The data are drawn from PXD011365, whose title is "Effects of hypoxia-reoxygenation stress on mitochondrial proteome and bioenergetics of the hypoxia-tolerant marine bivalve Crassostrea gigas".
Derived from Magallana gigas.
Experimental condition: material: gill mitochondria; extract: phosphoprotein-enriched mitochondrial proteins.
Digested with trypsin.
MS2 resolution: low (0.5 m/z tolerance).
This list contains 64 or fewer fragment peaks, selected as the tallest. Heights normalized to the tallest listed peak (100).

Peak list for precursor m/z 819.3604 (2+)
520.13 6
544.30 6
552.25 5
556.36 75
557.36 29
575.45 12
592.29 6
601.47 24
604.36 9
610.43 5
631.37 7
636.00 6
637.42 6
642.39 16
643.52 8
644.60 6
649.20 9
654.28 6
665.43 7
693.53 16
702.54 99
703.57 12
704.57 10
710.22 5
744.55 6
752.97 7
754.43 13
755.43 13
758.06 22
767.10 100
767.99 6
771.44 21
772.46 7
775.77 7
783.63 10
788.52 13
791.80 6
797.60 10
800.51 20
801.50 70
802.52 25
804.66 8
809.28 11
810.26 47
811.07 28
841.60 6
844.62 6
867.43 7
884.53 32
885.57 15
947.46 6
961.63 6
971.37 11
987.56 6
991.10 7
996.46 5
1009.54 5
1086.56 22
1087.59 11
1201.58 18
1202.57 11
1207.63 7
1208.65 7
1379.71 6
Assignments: {"y(5)": 552.25, "y(9)": 996.46, "b(5)": 642.39, "b(6) +E": 771.44, "b(7) +L": 884.53, "b(9) +SD": 1086.56, "b(10) +D": 1201.58, "b(10)(2+)": 601.47, "b(12)(2+) +SD": 702.54, "b(13)(2+) +E": 767.10, "y(6)-18": 649.20, "b(6)-17": 754.43, "precursor-18(2+)": 810.26, "b(5) iso1": 643.52, "b(6) iso1": 772.46, "b(7) iso1": 885.57, "b(9) iso1": 1087.59, "b(10) iso1": 1202.57}
Match: KRDIEELSDDSDES
Certainty: 0.99
PTMs: none; Elemental formula: C64H104N18O32; Precursor error: -0.1 ppm; Share of listed intensity explained: 45%; Bond coverage: 7 of 13; Order not fixed by the main ion series: K1-E5, S8-D9, S11-D12